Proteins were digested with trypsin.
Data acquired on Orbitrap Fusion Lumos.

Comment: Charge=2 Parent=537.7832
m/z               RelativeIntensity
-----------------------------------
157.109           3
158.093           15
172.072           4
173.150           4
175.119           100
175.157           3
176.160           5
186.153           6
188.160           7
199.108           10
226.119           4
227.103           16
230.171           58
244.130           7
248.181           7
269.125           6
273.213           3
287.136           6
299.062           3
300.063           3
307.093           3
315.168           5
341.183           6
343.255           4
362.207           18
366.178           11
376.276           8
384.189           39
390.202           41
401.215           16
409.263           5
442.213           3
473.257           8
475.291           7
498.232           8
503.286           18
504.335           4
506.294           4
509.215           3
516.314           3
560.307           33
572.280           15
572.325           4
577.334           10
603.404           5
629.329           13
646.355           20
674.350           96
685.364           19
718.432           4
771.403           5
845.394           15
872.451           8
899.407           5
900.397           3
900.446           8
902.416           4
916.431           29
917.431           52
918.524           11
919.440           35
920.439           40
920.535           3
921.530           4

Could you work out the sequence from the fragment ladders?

At charge 2+, a precursor m/z of 537.7832 gives a neutral mass of 1073.552 Da.

y series, read from the C-terminus, beginning at water plus a proton (19.018):
y1 175.119: +156.101 = R
y3 401.215: +226.096 = a gap that may be E + P (this step gives no order)
y5 572.280: +171.065 = a gap that may be G + N (this step gives no order)
y6 685.364: +113.084 = L/I
Spacing between the final y ion and MH+: 389.20 = C(+57.02) with the terminal +229.16

b ions in order from the N-terminus, measured from a proton (1.007):
b1 390.202: +389.195 = C(+57.02) with the terminal +229.16
b2 503.286: +113.084 = L/I
b3 560.307: +57.021 = G
b4 674.350: +114.043 = N
b5 771.403: +97.053 = P
b6 900.446: +129.043 = E
MH+ - H2O - last b ion: 156.10 = R

(+229.16)-C(+57.02)LGNPER is the matched peptide, and its calculated mass is 1073.549 Da. The mass differences alone cannot distinguish L from I.

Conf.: confident, 99%
Fragment ions: 157.109 is y1-H2O | 158.093 is y1-NH3 | 172.072 is internal GN | 175.119 is y1 | 199.108 is internal PE-CO | 227.103 is internal PE | 230.171 is intact tag | 269.125 is internal GNP | 287.136 is y2-NH3 | 362.207 is a1 | 384.189 is y3-NH3 | 390.202 is b1 | 401.215 is y3 | 475.291 is a2 | 498.232 is y4-NH3 | 503.286 is b2 | 560.307 is b3 | 572.280 is y5 | 646.355 is a4 | 674.350 is b4 | 685.364 is y6 | 771.403 is b5 | 872.451 is a6 | 900.446 is b6